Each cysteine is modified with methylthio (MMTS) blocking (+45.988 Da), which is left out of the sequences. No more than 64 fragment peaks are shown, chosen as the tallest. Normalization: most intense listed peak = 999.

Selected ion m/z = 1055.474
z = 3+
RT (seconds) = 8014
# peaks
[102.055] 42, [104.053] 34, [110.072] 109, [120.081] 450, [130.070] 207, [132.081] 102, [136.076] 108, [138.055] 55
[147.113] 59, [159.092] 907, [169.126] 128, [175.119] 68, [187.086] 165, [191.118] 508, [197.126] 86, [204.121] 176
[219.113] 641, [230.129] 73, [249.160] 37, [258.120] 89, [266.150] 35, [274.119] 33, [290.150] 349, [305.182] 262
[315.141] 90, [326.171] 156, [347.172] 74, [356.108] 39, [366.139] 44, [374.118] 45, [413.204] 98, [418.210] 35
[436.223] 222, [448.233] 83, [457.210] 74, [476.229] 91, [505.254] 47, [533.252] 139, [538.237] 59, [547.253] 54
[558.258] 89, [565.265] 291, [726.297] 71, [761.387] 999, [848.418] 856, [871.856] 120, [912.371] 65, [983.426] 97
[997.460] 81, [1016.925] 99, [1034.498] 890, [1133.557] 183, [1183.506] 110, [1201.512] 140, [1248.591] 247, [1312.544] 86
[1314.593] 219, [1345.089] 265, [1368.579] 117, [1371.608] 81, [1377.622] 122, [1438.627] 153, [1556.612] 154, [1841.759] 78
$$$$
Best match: AFAWGMGTNHQLGTGEEEDVWSPVEMTGK
ID confidence: 0.99
Backbone bonds with an ion: 17 of 28; Species: Gallus gallus
Peak assignments:
102.055,imm E
104.053,imm M
110.072,imm H
120.081,imm F
147.113,y1
159.092,imm W
191.118,a2
197.126,int(PV)
219.113,b2
274.119,int(WS)
290.150,b3
305.182,y3
326.171,int(PVE)
356.108,int(EED-H2O)
374.118,int(EED)
413.204,int(SPVE)
418.210,y4-H2O
436.223,y4
448.233,a4
457.210,int(PVEM)
476.229,b4
505.254,a5
533.252,b5
547.253,y5-H2O
558.258,int(PVEMT)
565.265,y5
761.387,y7
848.418,y8
1034.498,y9
1133.557,y10
1183.506,b11-H2O
1201.512,b11
1248.591,y11
1314.593,b12
1345.089,y25(2+)
1371.608,b13
1377.622,y12

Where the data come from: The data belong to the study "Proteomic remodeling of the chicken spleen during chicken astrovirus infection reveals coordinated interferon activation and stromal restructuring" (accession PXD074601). Source organism: Gallus gallus. The protease here was trypsin. The mass spectrometer was Q Exactive.